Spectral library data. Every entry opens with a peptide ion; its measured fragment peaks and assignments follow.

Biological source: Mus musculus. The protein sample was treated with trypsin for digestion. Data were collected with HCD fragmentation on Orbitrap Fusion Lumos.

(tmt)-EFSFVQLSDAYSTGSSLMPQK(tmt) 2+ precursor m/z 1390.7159
178.2015	146	?
226.1186	22	int. PQ
230.1701	296	intact tag
331.2179	72	a1
359.2128	213	b1
376.2758	256	y1
478.2864	59	a2
504.3343	60	y2
506.2813	138	b2
565.3182	57	a3
575.3036	49	b3-18
593.3134	296	b3
600.3840	22	?
601.3870	999	y3
694.3766	26	?
712.3868	182	a4
722.3710	95	b4-18
732.4274	214	y4
740.3815	387	b4
811.4548	78	a5
839.4500	352	b5
845.5102	44	y5
856.4766	65	?
932.5428	48	y6
939.5132	60	a6
967.5079	356	b6
1019.5764	34	y7
1076.5955	47	y8
1080.5918	125	b7
1167.6241	47	b8
1177.6437	47	y9
1264.6687	62	y10
1282.6508	169	b9
1353.6865	79	b10
1427.7365	28	y11
1498.7719	30	y12
1499.7753	39	y12 M+1
1516.7523	29	b11
1517.7521	51	b11 M+1
1701.8361	28	?
Probability: 99%

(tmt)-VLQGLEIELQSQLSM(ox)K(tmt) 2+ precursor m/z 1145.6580
178.2007	366	?
178.2072	56	?
230.1702	641	intact tag
301.2440	290	a1
329.2389	420	b1
376.2759	259	y1
433.2975	61	?
442.3232	293	b2
459.3133	152	y2-64
542.3870	71	a3
546.3453	217	y3-64
570.3817	274	b3
610.3430	67	y3
627.4026	258	b4
659.4293	144	y4-64
712.4924	124	a5
740.4871	242	b5
787.4881	90	y5-64
841.5349	64	a6
869.5292	578	b6
874.5187	249	y6-64
938.5167	67	y6
954.6161	54	a7
982.6133	266	b7
1002.5778	152	y7-64
1104.6537	76	?
1111.6555	462	b8
1113.6588	999	parent-64^2
1115.6624	170	y8-64
1224.7395	239	b9
1244.7039	218	y9-64
1352.7983	185	b10
1357.7882	141	y10-64
1439.8300	57	b11
1486.8319	102	y11-64
1567.8860	79	b12
1656.9332	130	y13-64
1680.9700	80	b13
1767.9779	53	?
1898.0654	66	?
Probability: 99%